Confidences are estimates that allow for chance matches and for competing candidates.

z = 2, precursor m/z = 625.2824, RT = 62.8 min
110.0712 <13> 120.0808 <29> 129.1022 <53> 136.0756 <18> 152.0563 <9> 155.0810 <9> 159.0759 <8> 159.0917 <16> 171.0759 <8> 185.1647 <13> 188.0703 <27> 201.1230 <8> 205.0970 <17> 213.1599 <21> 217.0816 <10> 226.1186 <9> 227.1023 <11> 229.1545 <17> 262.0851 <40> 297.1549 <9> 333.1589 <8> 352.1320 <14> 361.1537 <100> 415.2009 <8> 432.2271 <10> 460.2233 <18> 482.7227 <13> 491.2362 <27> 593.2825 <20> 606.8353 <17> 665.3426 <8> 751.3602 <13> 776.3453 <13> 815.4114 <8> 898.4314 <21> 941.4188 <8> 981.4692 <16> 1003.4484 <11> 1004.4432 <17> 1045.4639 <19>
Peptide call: KSKDYEFM[Oxidation]W
Est. probability: 90%
Chemical formula: C58H80N12O17S
Calculated mass: 1248.5485 Da
Explained intensity: 26%
Bonds covered: 3 of 8
Protein match: Creatine kinase B-type (CKB, P12277)
Location: 265-273
Organism: Homo sapiens
Order not shown by the fragments: K1-E6
Peaks accounted for: 120.0808 is imm. F; 136.0756 is imm. Y; 159.0917 is imm. W; 205.0970 is y1; 352.1320 is y2; 593.2825 is p-CH4SO++; 751.3602 is b6; 898.4314 is b7; 981.4692 is b8-CH4SO; 1045.4639 is b8

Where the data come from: Source species: Homo sapiens. Conditions of this sample: extract: HLA-I bound peptides (immunoprecipitation). The spectra come from peptides that were not subjected to protease digestion. Measured on Orbitrap Fusion Lumos (HCD).